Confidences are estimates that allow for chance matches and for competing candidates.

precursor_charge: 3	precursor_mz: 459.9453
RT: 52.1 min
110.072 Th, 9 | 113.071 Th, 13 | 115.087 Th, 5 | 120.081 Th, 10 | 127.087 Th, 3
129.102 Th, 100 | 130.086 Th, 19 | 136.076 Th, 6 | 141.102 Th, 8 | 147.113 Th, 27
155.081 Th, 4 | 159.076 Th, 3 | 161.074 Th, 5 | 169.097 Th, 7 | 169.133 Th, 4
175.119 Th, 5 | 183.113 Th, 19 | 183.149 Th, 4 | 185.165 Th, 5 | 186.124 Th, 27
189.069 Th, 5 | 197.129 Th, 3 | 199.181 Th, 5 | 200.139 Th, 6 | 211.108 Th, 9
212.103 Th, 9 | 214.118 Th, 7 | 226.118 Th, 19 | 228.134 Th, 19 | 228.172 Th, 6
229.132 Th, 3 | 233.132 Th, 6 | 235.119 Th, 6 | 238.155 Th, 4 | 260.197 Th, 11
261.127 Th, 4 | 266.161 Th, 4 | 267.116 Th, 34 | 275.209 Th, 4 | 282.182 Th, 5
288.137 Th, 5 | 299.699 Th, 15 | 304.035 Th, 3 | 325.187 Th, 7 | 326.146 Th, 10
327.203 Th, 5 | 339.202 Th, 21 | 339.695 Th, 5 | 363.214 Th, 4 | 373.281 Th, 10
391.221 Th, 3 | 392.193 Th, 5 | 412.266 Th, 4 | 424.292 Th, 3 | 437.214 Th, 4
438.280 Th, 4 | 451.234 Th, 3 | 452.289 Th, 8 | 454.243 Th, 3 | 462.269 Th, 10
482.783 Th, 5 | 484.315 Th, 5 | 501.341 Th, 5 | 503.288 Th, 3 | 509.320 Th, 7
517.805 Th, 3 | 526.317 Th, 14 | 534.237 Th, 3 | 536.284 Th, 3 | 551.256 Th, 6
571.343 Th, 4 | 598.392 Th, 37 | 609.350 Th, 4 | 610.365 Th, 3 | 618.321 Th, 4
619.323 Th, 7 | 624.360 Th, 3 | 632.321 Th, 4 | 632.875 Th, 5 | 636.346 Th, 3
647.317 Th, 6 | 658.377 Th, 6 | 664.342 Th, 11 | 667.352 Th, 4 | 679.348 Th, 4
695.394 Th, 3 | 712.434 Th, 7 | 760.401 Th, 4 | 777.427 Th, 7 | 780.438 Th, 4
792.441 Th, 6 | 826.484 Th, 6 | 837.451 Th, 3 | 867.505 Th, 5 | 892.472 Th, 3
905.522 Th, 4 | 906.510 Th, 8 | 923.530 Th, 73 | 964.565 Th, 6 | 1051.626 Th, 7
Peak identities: y1-H2O 129.102, y8 923.530, y5 598.392, y1 147.113, PQL internal 339.202, y1-NH3 130.086, b2 228.134, y5++ 299.699, y9++ 526.317, PNNPQL internal 664.342, y2 260.197, PNN internal 326.146, y8++ 462.269, y3 373.281, b2-NH3 211.108, y8-NH3 906.510, PQLI internal 452.289, b6-NH3++ 325.187, y9 1051.626, y6 712.434, a2 200.139, PNNPQ internal 551.256, y7 826.484, y4-NH3 484.315, y4 501.341, y11++ 632.875, b3 327.203, b7 780.438, KPNN internal 454.243, y9-NH3++ 517.805, y11-NH3++ 624.360
Peptide call: LNVKPNNPQLIK
ID confidence: very high
Modified residues: none
Chemical formula: C62H108N18O17
Calculated monoisotopic mass: 1376.8140 Da
Error: +0.1 ppm
Cleavages seen: 11 of 11
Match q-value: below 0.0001
Measured neutral mass: 1376.814 Da

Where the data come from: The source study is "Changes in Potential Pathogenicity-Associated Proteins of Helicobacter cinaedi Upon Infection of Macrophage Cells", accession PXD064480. The origin of the sample is Helicobacter cinaedi CCUG 18818 = ATCC BAA-847. Bacterial cells lysed in SDS/urea, reduced with DTT, alkylated with iodoacetamide, trypsin digested, StageTip desalted; nanoLC on 50 cm C18 column, Q Exactive HF-X DDA top-15 HCD; Mascot and X! Tandem search. Experimental condition: strain: ATCC BAA-847. Enzyme used for proteolysis: trypsin.